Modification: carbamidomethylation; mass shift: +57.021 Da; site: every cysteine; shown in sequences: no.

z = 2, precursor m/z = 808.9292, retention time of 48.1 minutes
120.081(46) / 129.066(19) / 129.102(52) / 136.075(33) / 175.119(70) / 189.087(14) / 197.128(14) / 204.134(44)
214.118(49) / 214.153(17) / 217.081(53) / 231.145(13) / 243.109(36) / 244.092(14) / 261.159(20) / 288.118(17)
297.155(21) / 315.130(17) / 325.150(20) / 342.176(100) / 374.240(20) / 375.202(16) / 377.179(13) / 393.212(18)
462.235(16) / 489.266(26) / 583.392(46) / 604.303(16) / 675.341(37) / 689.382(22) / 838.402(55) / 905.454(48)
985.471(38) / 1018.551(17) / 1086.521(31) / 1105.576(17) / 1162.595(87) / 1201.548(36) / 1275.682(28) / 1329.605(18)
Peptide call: no reliable match

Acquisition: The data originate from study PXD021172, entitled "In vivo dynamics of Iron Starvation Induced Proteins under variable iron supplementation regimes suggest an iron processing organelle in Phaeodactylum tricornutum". Derived from Phaeodactylum tricornutum. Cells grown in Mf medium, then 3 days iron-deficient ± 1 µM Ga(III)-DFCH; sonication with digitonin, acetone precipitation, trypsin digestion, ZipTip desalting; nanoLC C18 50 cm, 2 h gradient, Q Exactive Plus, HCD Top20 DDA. Recorded for this sample: material: cells. The protease here was trypsin. The spectra were recorded on Q Exactive Plus.